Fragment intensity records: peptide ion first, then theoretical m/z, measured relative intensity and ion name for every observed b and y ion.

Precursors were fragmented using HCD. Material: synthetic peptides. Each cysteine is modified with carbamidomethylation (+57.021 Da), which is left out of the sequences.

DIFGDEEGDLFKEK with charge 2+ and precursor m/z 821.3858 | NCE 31
147.113 : 343 "y1+"
229.118 : 600 "b2+"
276.155 : 225 "y2+"
404.250 : 214 "y3+"
433.208 : 114 "b4+"
551.319 : 198 "y4+"
605.285 : 155 "y10++"
633.796 : 258 "y11++"
664.403 : 170 "y5+"
707.330 : 1000 "y12++"
836.451 : 435 "y7+"
965.494 : 310 "y8+"
1094.536 : 235 "y9+"
1209.563 : 144 "y10+"
1266.585 : 627 "y11+"
1413.653 : 423 "y12+"

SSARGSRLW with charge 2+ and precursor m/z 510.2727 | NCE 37
175.071 : 346 "b2+"
205.097 : 553 "y1+"
318.181 : 151 "y2+"
351.686 : 838 "b7++"
387.722 : 122 "y6++"
402.210 : 199 "b4+"
408.228 : 213 "b8++"
423.241 : 131 "y7++"
459.231 : 15 "b5+"
466.757 : 66 "y8++"
474.282 : 63 "y3+"
546.263 : 102 "b6+"
561.314 : 106 "y4+"
618.336 : 1000 "y5+"
702.364 : 29 "b7+"
774.437 : 16 "y6+"
815.448 : 21 "b8+"

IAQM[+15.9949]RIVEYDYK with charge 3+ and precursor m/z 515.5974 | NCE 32
147.113 : 316 "y1+"
185.128 : 183 "b2+"
308.665 : 32 "b5++"
310.176 : 1000 "y2+"
313.187 : 25 "b3+"
365.207 : 28 "b6++"
414.742 : 11 "b7++"
425.203 : 74 "y3+"
543.285 : 14 "y8++"
588.266 : 108 "y4+"
616.324 : 49 "b5+"
616.803 : 74 "y9++"
680.832 : 260 "y10++"
699.840 : 12 "b11++"
716.350 : 665 "y11++"
729.408 : 18 "b6+"
816.377 : 53 "y6+"
828.476 : 16 "b7+"
929.461 : 16 "y7+"
957.519 : 21 "b8+"
1235.609 : 8 "b10+"

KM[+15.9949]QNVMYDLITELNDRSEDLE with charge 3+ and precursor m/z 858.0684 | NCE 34
148.060 : 1000 "y1+"
261.145 : 436 "y2+"
276.138 : 91 "b2+"
309.157 : 101 "b5++"
374.677 : 72 "y6++"
374.678 : 72 "b6++"
376.171 : 190 "y3+"
404.196 : 65 "b3+"
489.212 : 103 "y8++"
513.723 : 247 "b8++"
518.239 : 68 "b4+"
570.265 : 136 "b9++"
617.308 : 466 "b5+"
677.331 : 61 "b11++"
748.347 : 726 "y6+"
748.348 : 726 "b6+"
798.394 : 65 "b13++"
831.397 : 99 "y14++"
863.374 : 122 "y7+"
911.411 : 121 "b7+"
977.417 : 493 "y8+"
1026.438 : 720 "b8+"
1090.501 : 373 "y9+"
1139.522 : 501 "b9+"
1156.530 : 237 "b19++"
1219.544 : 196 "y10+"
1252.606 : 87 "b10+"
1320.591 : 447 "y11+"
1433.675 : 82 "y12+"

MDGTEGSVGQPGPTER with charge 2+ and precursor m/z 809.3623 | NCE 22
175.119 : 27 "y1+"
247.075 : 11 "b2+"
304.096 : 12 "b3+"
304.162 : 14 "y2+"
405.144 : 43 "b4+"
405.209 : 3 "y3+"
502.262 : 46 "y4+"
534.186 : 60 "b5+"
559.283 : 32 "y5+"
591.208 : 23 "b6+"
607.294 : 17 "y12++"
656.336 : 1000 "y6+"
657.818 : 19 "y13++"
678.240 : 34 "b7+"
686.329 : 81 "y14++"
743.842 : 24 "y15++"
777.308 : 105 "b8+"
784.395 : 83 "y7+"
834.330 : 34 "b9+"
841.416 : 436 "y8+"
940.485 : 113 "y9+"
962.388 : 323 "b10+"
1027.517 : 58 "y10+"
1059.441 : 10 "b11+"
1084.538 : 188 "y11+"
1116.463 : 19 "b12+"
1213.581 : 71 "y12+"
1371.650 : 13 "y14+"
1443.606 : 13 "b15+"
1486.677 : 5 "y15+"

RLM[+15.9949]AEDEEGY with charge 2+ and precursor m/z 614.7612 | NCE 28
182.081 : 909 "y1+"
239.103 : 1000 "y2+"
270.192 : 30 "b2+"
309.157 : 11 "b5++"
366.671 : 23 "b6++"
368.145 : 56 "y3+"
417.228 : 129 "b3+"
431.192 : 34 "b7++"
488.265 : 77 "b4+"
495.713 : 40 "b8++"
497.188 : 9 "y4+"
524.224 : 39 "b9++"
612.215 : 8 "y5+"
617.308 : 227 "b5+"
732.334 : 252 "b6+"
741.257 : 2 "y6+"
812.294 : 5 "y7+"
861.377 : 437 "b7+"
990.420 : 699 "b8+"
1047.441 : 462 "b9+"

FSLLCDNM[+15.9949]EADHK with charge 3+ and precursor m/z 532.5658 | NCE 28
147.113 : 156 "y1+"
235.108 : 520 "b2+"
284.172 : 264 "y2+"
348.192 : 95 "b3+"
373.661 : 39 "y6++"
399.199 : 71 "y3+"
430.682 : 64 "y7++"
461.276 : 56 "b4+"
470.236 : 99 "y4+"
488.195 : 92 "y8++"
568.211 : 1000 "y9++"
599.278 : 121 "y5+"
624.753 : 994 "y10++"
681.295 : 985 "y11++"
724.811 : 980 "y12++"
746.314 : 59 "y6+"
860.357 : 98 "y7+"
975.384 : 124 "y8+"
1135.414 : 211 "y9+"
1248.498 : 54 "y10+"

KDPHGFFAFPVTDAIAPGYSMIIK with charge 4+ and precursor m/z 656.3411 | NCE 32
147.113 : 85 "y1+"
187.144 : 16 "y3++"
244.129 : 94 "b2+"
260.197 : 64 "y2+"
341.669 : 15 "b6++"
373.281 : 30 "y3+"
382.191 : 76 "b10+++"
406.223 : 12 "y7++"
415.203 : 63 "b7++"
415.213 : 63 "b11+++"
448.896 : 27 "b12+++"
450.722 : 108 "b8++"
454.749 : 754 "y8++"
478.241 : 31 "b4+"
490.268 : 84 "y9++"
504.321 : 39 "y4+"
510.917 : 24 "b14+++"
524.256 : 471 "b9++"
572.782 : 282 "b10++"
591.353 : 70 "y5+"
622.317 : 292 "b11++"
672.840 : 75 "b12++"
682.331 : 50 "b6+"
730.354 : 469 "b13++"
754.417 : 75 "y6+"
765.872 : 608 "b14++"
811.438 : 240 "y7+"
822.414 : 72 "b15++"
829.399 : 46 "b7+"
900.436 : 82 "b8+"
908.491 : 1000 "y8+"
979.528 : 255 "y9+"
1047.505 : 287 "b9+"
1092.612 : 45 "y10+"
1243.626 : 32 "b11+"